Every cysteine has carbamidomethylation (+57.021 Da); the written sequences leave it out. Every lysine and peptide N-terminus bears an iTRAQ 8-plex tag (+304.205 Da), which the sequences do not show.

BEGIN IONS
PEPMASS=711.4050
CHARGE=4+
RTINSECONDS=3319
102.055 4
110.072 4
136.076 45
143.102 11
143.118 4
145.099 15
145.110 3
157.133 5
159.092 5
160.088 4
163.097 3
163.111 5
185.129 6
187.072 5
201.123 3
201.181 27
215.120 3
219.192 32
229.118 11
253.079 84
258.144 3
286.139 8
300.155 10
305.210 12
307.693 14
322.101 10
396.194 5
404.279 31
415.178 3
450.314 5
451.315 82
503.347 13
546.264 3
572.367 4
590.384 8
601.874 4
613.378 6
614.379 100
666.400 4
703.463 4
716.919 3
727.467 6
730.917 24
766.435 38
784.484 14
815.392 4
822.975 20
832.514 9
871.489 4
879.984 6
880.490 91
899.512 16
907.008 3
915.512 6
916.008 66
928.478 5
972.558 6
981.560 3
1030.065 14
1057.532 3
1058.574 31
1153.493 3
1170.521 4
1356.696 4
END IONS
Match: VVSLELTREEALDALDGLYK
Match probability: 0.99
Elemental formula: C113[13C]14H212N30[15N]2O40
Precursor error: -1.4 ppm
Matched intensity: 72%
From protein: Uncharacterized protein (C7M84_001777, A0A3R7PQK0)
Cleavage: one end was not made by the enzyme
Fragment matches: imm. E = 102.06 | imm. Y = 136.08 | internal AL-CO = 157.13 | internal AL = 185.13 | internal DA = 187.07 | internal SL = 201.12 | internal LD = 229.12 | internal LDG = 286.14 | internal ALD = 300.16 | tag ion = 305.21 | y2++ = 307.69 | b1 = 404.28 | y1 = 451.32 | b2 = 503.35 | b3-H2O = 572.37 | b3 = 590.38 | b8++ = 601.87 | y2 = 614.38 | b9++ = 666.40 | b4 = 703.46 | y3 = 727.47 | b10++ = 730.92 | b11++ = 766.44 | y4 = 784.48 | b12++ = 822.98 | b5 = 832.51 | b13-H2O++ = 871.49 | b13++ = 880.49 | y5 = 899.51 | b14-H2O++ = 907.01 | b14++ = 916.01 | b15++ = 972.56 | b16++ = 1030.07 | b17++ = 1058.57

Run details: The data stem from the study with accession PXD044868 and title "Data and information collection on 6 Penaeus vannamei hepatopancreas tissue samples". Organism: Penaeus vannamei. The sample: material: hepatopancreas; treatment: white spot syndrome virus infection; time: 12 h post infection. Protease used: trypsin. The peptides were measured on Q Exactive HF.